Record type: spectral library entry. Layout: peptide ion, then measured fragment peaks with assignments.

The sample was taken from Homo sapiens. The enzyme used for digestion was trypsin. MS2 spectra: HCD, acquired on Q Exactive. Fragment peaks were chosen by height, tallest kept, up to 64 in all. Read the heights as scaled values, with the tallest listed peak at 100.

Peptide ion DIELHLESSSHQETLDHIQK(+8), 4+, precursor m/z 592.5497
  Mz:101.072; intensity:6; ann:Q immonium
  Mz:102.056; intensity:4; ann:E immonium
  Mz:110.072; intensity:46; ann:H immonium
  Mz:120.081; intensity:8
  Mz:126.055; intensity:5
  Mz:127.087; intensity:3
  Mz:136.076; intensity:6
  Mz:137.104; intensity:4
  Mz:137.117; intensity:7; ann:y_1-H2O
  Mz:141.103; intensity:4
  Mz:155.127; intensity:8; ann:y_1
  Mz:156.103; intensity:6
  Mz:167.020; intensity:6
  Mz:183.113; intensity:5
  Mz:183.150; intensity:6
  Mz:197.128; intensity:3; ann:int. TL-H2O
  Mz:199.181; intensity:4
  Mz:201.124; intensity:100; ann:a_2
  Mz:211.144; intensity:5
  Mz:215.140; intensity:9; ann:int. TL
  Mz:223.156; intensity:5; ann:int. LH-CO
  Mz:229.119; intensity:10; ann:b_2
  Mz:237.124; intensity:3
  Mz:239.095; intensity:5
  Mz:251.151; intensity:10; ann:int. LH
  Mz:265.175; intensity:4; ann:y_2-H2O
  Mz:266.159; intensity:10; ann:y_2-NH3
  Mz:267.167; intensity:3; ann:y_4++
  Mz:283.186; intensity:10; ann:y_2
  Mz:285.010; intensity:6
  Mz:299.062; intensity:5
  Mz:355.071; intensity:33
  Mz:362.183; intensity:7; ann:int. ELH-H2O
  Mz:380.194; intensity:10; ann:int. ELH
  Mz:396.273; intensity:4; ann:y_3
  Mz:437.732; intensity:8
  Mz:438.776; intensity:5
  Mz:487.301; intensity:8
  Mz:493.282; intensity:3
  Mz:533.329; intensity:7; ann:y_4
  Mz:535.826; intensity:7
  Mz:574.772; intensity:3
  Mz:582.279; intensity:3
  Mz:583.319; intensity:4
  Mz:583.805; intensity:5
  Mz:628.825; intensity:5; ann:y_10++
  Mz:632.984; intensity:11; ann:y_16+++
  Mz:638.023; intensity:4
  Mz:671.003; intensity:4
  Mz:707.688; intensity:12
  Mz:713.685; intensity:7; ann:y_18+++
  Mz:759.376; intensity:5; ann:y_13++
  Mz:761.429; intensity:4; ann:y_6
  Mz:803.875; intensity:4; ann:b_14++
  Mz:823.899; intensity:4; ann:y_14++
  Mz:824.397; intensity:4; ann:y_14++ isotope
  Mz:865.400; intensity:3
  Mz:872.407; intensity:3
  Mz:874.442; intensity:9
  Mz:880.437; intensity:6; ann:y_15++
  Mz:880.933; intensity:7; ann:y_15++ isotope
  Mz:973.606; intensity:11
  Mz:974.583; intensity:6
  Mz:991.514; intensity:7; ann:y_8
Posterior probability: 99%

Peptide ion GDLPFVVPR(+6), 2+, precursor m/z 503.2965
  Mz:101.072; intensity:2
  Mz:110.072; intensity:6
  Mz:117.104; intensity:2
  Mz:120.081; intensity:31; ann:F immonium
  Mz:127.051; intensity:3
  Mz:129.103; intensity:2
  Mz:136.076; intensity:4
  Mz:137.104; intensity:3
  Mz:137.117; intensity:3
  Mz:145.062; intensity:2; ann:a_2
  Mz:155.128; intensity:3
  Mz:159.092; intensity:4
  Mz:169.135; intensity:3; ann:int. VP-CO
  Mz:173.056; intensity:7; ann:b_2
  Mz:175.119; intensity:1
  Mz:181.140; intensity:7; ann:y_1
  Mz:183.151; intensity:2; ann:int. LP-CO
  Mz:197.129; intensity:2; ann:int. VP
  Mz:203.103; intensity:4
  Mz:211.145; intensity:2; ann:int. LP
  Mz:212.104; intensity:2
  Mz:217.134; intensity:39; ann:int. PF-CO
  Mz:219.150; intensity:2; ann:int. FV-CO
  Mz:231.098; intensity:7
  Mz:233.166; intensity:12
  Mz:240.136; intensity:4
  Mz:245.129; intensity:29; ann:int. PF
  Mz:247.145; intensity:2; ann:int. FV
  Mz:248.161; intensity:2
  Mz:249.161; intensity:2
  Mz:258.147; intensity:3; ann:a_3
  Mz:261.166; intensity:14; ann:y_2-NH3
  Mz:268.131; intensity:2; ann:b_3-H2O
  Mz:270.110; intensity:2
  Mz:270.156; intensity:2
  Mz:278.193; intensity:21; ann:y_2
  Mz:286.141; intensity:5; ann:b_3
  Mz:299.064; intensity:2
  Mz:311.174; intensity:1
  Mz:312.204; intensity:1; ann:y_5++
  Mz:337.187; intensity:2
  Mz:344.198; intensity:13; ann:int. PFV
  Mz:360.230; intensity:3
  Mz:360.729; intensity:70; ann:y_6++
  Mz:361.276; intensity:1
  Mz:377.261; intensity:24; ann:y_3
  Mz:383.194; intensity:2; ann:b_4
  Mz:417.273; intensity:2; ann:y_7++
  Mz:426.202; intensity:2
  Mz:443.267; intensity:3; ann:int. PFVV
  Mz:460.245; intensity:2
  Mz:461.248; intensity:2
  Mz:475.329; intensity:1
  Mz:476.330; intensity:68; ann:y_4
  Mz:580.320; intensity:10
  Mz:615.315; intensity:1
  Mz:622.395; intensity:2
  Mz:623.399; intensity:69; ann:y_5
  Mz:699.371; intensity:2
  Mz:717.379; intensity:2
  Mz:719.443; intensity:2
  Mz:720.451; intensity:100; ann:y_6
  Mz:833.538; intensity:2; ann:y_7
  Mz:903.458; intensity:2
Posterior probability: 99%

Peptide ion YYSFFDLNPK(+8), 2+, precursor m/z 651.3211
  Mz:101.072; intensity:3
  Mz:104.054; intensity:5
  Mz:110.072; intensity:8
  Mz:119.049; intensity:4
  Mz:120.081; intensity:21; ann:F immonium
  Mz:127.087; intensity:2
  Mz:129.103; intensity:3
  Mz:130.087; intensity:3
  Mz:136.076; intensity:100; ann:Y immonium
  Mz:137.104; intensity:7
  Mz:137.117; intensity:13; ann:y_1-H2O
  Mz:155.082; intensity:4
  Mz:155.128; intensity:15; ann:y_1
  Mz:167.020; intensity:3
  Mz:173.129; intensity:13
  Mz:175.120; intensity:3
  Mz:181.140; intensity:3
  Mz:183.114; intensity:3
  Mz:187.109; intensity:3
  Mz:191.118; intensity:3
  Mz:197.128; intensity:3
  Mz:199.181; intensity:4
  Mz:201.124; intensity:17; ann:int. DL-CO
  Mz:207.113; intensity:7; ann:int. SF-CO
  Mz:226.155; intensity:3
  Mz:229.119; intensity:15; ann:int. DL
  Mz:235.108; intensity:6; ann:int. SF
  Mz:252.180; intensity:18; ann:y_2
  Mz:263.142; intensity:3
  Mz:268.211; intensity:8
  Mz:283.177; intensity:7
  Mz:284.160; intensity:3
  Mz:299.140; intensity:45; ann:a_2
  Mz:327.135; intensity:6; ann:b_2
  Mz:327.202; intensity:8
  Mz:339.247; intensity:7
  Mz:349.196; intensity:3; ann:y_3-NH3
  Mz:355.199; intensity:4
  Mz:366.222; intensity:7; ann:y_3
  Mz:370.228; intensity:3
  Mz:396.156; intensity:3; ann:b_3-H2O
  Mz:397.208; intensity:4
  Mz:410.172; intensity:3; ann:int. FFD
  Mz:414.164; intensity:2; ann:b_3
  Mz:479.306; intensity:7; ann:y_4
  Mz:497.203; intensity:4; ann:int. SFFD
  Mz:502.313; intensity:5
  Mz:594.338; intensity:5; ann:y_5
  Mz:601.382; intensity:4
  Mz:610.294; intensity:3
  Mz:700.330; intensity:3
  Mz:739.450; intensity:22
  Mz:741.402; intensity:9; ann:y_6
  Mz:776.505; intensity:3
  Mz:799.407; intensity:5
  Mz:815.474; intensity:6
  Mz:886.511; intensity:4
  Mz:888.471; intensity:6; ann:y_7
  Mz:946.505; intensity:6
  Mz:973.556; intensity:10
  Mz:975.509; intensity:20; ann:y_8
  Mz:1061.631; intensity:4
  Mz:1128.572; intensity:4
  Mz:1138.552; intensity:3; ann:y_9
Posterior probability: 99%

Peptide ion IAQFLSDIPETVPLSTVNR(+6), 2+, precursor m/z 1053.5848
  Mz:101.072; intensity:11; ann:Q immonium
  Mz:120.081; intensity:7; ann:F immonium
  Mz:134.993; intensity:4
  Mz:135.412; intensity:5
  Mz:136.076; intensity:6
  Mz:169.097; intensity:9
  Mz:169.134; intensity:10; ann:int. VP-CO
  Mz:183.113; intensity:4
  Mz:185.129; intensity:7; ann:b_2
  Mz:197.129; intensity:6; ann:int. VP
  Mz:200.105; intensity:4; ann:int. AQ
  Mz:213.161; intensity:5
  Mz:231.097; intensity:5; ann:int. ET
  Mz:233.132; intensity:5
  Mz:233.165; intensity:6; ann:int. FL-CO
  Mz:254.150; intensity:11
  Mz:261.160; intensity:9; ann:int. FL
  Mz:268.165; intensity:8
  Mz:313.188; intensity:21; ann:b_3
  Mz:325.186; intensity:4
  Mz:347.170; intensity:8; ann:int. AQF
  Mz:354.173; intensity:5
  Mz:369.259; intensity:5
  Mz:374.175; intensity:6
  Mz:402.170; intensity:9
  Mz:408.224; intensity:5
  Mz:432.260; intensity:5; ann:a_4
  Mz:436.259; intensity:5
  Mz:445.283; intensity:5
  Mz:460.253; intensity:13; ann:b_4
  Mz:528.323; intensity:4
  Mz:573.338; intensity:5; ann:b_5
  Mz:576.303; intensity:4
  Mz:582.329; intensity:7; ann:y_5
  Mz:684.415; intensity:19
  Mz:740.382; intensity:5
  Mz:746.906; intensity:5
  Mz:757.375; intensity:5; ann:b_7-H2O
  Mz:775.401; intensity:12; ann:b_7
  Mz:792.471; intensity:38; ann:y_7
  Mz:844.460; intensity:7
  Mz:861.948; intensity:4
  Mz:894.478; intensity:4
  Mz:992.571; intensity:6; ann:y_9
  Mz:1081.599; intensity:6
  Mz:1095.516; intensity:6
  Mz:1138.610; intensity:7
  Mz:1201.653; intensity:5; ann:y_11-NH3
  Mz:1209.664; intensity:6
  Mz:1218.680; intensity:100; ann:y_11
  Mz:1258.589; intensity:5
  Mz:1306.334; intensity:5
  Mz:1331.755; intensity:10; ann:y_12
  Mz:1332.755; intensity:10; ann:y_12 isotope
  Mz:1434.770; intensity:8
  Mz:1446.774; intensity:7; ann:y_13
  Mz:1447.764; intensity:9
  Mz:1491.769; intensity:6
  Mz:1492.815; intensity:5
  Mz:1509.937; intensity:4
  Mz:1533.824; intensity:18; ann:y_14
  Mz:1534.790; intensity:11
  Mz:1927.909; intensity:5
  Mz:1994.541; intensity:5
Posterior probability: 99%

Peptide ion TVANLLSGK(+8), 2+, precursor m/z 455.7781
  Mz:101.072; intensity:10
  Mz:104.054; intensity:4
  Mz:110.072; intensity:11
  Mz:120.081; intensity:21
  Mz:127.087; intensity:8
  Mz:128.108; intensity:5
  Mz:129.103; intensity:11
  Mz:130.087; intensity:5
  Mz:131.118; intensity:3
  Mz:136.076; intensity:22
  Mz:137.104; intensity:4
  Mz:137.117; intensity:8; ann:y_1-H2O
  Mz:141.103; intensity:3
  Mz:143.118; intensity:7
  Mz:147.113; intensity:6
  Mz:155.118; intensity:3
  Mz:155.129; intensity:7; ann:y_1
  Mz:159.092; intensity:3
  Mz:159.113; intensity:7
  Mz:173.129; intensity:100; ann:a_2
  Mz:175.091; intensity:4
  Mz:175.119; intensity:5
  Mz:177.103; intensity:3
  Mz:181.140; intensity:6
  Mz:185.166; intensity:4
  Mz:186.088; intensity:8; ann:int. AN
  Mz:186.124; intensity:3
  Mz:187.108; intensity:5
  Mz:199.181; intensity:6; ann:int. LL-CO
  Mz:200.140; intensity:5
  Mz:201.124; intensity:22; ann:b_2
  Mz:212.149; intensity:5; ann:y_2
  Mz:221.128; intensity:9
  Mz:227.176; intensity:3; ann:int. LL
  Mz:244.166; intensity:4; ann:a_3
  Mz:249.125; intensity:3
  Mz:251.104; intensity:3
  Mz:282.185; intensity:4
  Mz:286.168; intensity:3
  Mz:299.178; intensity:24; ann:y_3
  Mz:350.172; intensity:4
  Mz:399.216; intensity:3
  Mz:412.264; intensity:9; ann:y_4
  Mz:449.234; intensity:6
  Mz:523.327; intensity:4
  Mz:525.356; intensity:5; ann:y_5
  Mz:546.304; intensity:4
  Mz:560.315; intensity:3
  Mz:589.357; intensity:4
  Mz:590.373; intensity:5
  Mz:610.363; intensity:16
  Mz:617.345; intensity:5
  Mz:639.396; intensity:8; ann:y_6
  Mz:670.344; intensity:9
  Mz:682.398; intensity:3
  Mz:707.387; intensity:6
  Mz:710.432; intensity:46; ann:y_7
  Mz:711.445; intensity:11
  Mz:723.446; intensity:6
  Mz:736.409; intensity:4
  Mz:746.457; intensity:3
  Mz:764.408; intensity:3
  Mz:798.393; intensity:9
  Mz:810.482; intensity:10
Posterior probability: 99%